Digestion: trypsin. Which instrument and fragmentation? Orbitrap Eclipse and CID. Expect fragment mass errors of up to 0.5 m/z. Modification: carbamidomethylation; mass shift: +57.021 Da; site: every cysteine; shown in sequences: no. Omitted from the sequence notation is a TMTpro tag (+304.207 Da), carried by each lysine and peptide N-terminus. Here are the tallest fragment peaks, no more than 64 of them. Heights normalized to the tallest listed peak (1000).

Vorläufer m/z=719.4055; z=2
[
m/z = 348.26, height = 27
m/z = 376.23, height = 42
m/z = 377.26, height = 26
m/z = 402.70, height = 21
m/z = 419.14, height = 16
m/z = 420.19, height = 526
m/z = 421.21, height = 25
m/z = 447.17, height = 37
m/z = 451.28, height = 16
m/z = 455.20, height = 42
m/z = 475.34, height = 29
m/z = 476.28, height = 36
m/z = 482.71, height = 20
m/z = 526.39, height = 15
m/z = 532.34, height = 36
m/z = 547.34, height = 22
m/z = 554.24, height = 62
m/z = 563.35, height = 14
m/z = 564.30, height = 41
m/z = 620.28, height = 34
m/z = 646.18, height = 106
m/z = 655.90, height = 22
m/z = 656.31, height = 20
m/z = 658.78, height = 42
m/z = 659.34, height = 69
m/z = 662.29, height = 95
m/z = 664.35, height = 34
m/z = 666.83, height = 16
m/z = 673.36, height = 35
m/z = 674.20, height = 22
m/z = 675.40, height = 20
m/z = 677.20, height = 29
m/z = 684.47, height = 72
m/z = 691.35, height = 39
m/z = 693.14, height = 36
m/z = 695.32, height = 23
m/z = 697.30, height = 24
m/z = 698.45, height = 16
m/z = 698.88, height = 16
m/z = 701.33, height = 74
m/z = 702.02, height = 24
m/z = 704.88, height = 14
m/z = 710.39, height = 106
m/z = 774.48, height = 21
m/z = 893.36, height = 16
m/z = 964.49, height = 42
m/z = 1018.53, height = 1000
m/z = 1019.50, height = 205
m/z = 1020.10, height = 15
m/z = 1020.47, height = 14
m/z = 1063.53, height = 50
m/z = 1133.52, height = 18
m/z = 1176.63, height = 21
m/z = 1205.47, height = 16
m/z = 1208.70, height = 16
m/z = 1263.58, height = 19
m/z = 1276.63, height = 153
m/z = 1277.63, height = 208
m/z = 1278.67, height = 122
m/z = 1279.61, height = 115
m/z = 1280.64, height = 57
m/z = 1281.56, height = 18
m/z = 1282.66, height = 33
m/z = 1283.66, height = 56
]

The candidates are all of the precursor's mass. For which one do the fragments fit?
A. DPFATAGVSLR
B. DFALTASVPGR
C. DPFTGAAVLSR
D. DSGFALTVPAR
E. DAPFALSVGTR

C fits best. Ion types: b and y; matched: 7 for A, 3 for B, 10 for C, 5 for D and 3 for E.

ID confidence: near certain
Identified fragments: 673.36 -> y7 | 774.48 -> y8 | 1018.53 -> y10 | 420.19 -> b1 | 664.35 -> b3 | 964.49 -> b7 | 1063.53 -> b8 | 1176.63 -> b9 | 656.31 -> y7-NH3 | 646.18 -> b3-H2O | 710.39 -> precursor-H2O^2 | 421.21 -> b1 M+1 | 1019.50 -> y10 M+1